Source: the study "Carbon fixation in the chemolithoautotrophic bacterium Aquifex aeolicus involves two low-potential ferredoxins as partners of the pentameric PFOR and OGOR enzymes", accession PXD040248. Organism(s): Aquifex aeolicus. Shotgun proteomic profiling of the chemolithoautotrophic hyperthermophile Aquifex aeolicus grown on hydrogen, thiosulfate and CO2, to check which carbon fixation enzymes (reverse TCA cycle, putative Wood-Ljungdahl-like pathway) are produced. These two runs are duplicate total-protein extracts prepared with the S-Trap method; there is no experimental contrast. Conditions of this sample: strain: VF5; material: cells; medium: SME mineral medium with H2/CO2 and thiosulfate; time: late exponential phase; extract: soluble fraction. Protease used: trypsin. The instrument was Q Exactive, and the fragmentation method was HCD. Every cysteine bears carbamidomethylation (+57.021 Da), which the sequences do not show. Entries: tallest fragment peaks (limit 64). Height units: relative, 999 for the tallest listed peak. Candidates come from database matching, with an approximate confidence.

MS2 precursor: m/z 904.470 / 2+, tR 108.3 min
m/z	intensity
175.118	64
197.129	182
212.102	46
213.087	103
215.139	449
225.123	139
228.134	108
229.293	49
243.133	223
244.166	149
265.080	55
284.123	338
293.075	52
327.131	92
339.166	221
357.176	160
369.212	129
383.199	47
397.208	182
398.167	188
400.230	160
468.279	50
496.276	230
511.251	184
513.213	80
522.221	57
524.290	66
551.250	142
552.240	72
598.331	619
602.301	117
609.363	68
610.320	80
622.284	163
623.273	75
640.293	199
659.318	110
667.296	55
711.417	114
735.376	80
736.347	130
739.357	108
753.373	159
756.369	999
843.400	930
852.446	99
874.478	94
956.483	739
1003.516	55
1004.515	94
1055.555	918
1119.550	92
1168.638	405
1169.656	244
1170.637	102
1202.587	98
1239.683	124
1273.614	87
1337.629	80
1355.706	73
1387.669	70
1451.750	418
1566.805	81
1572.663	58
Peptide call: EINPDAIVISPGPCTPK
Conf.: 0.99
Mods: only the fixed ones | Calculated mass: 1806.9186 Da | Matched intensity: 71% | Bond coverage: 11 of 16 | Protein: Anthranilate synthase component II (trpG, O66825) | Protein positions: 42-58 | Organism: Aquifex aeolicus | Measured neutral mass: 1806.925 Da
Fragment assignments:
mz,ion
212.10,internal NP
213.09,internal PD
215.14,a2
225.12,b2-H2O
228.13,internal IN
243.13,b2
244.17,y2
284.12,internal PDA
327.13,internal NPD
339.17,b3-H2O
357.18,b3
397.21,internal PDAI
398.17,internal NPDA
496.28,internal PDAIV
513.21,internal PGPCT
551.25,b5-H2O
602.30,y5
609.36,internal PDAIVI
622.28,b6-H2O
623.27,b6-NH3
640.29,b6
659.32,y6
736.35,b7-NH3
753.37,b7
756.37,y7
843.40,y8
852.45,b8
956.48,y9
1055.56,y10
1168.64,y11
1239.68,y12
1451.75,y14
Probable co-eluting peptide: ELLNAM(ox)DEYIPTPQR, charge 2, m/z 903.44; its peaks: y1 175.12, y3 400.23, y5 598.33, y6 711.42, y7 874.48, y8 1003.52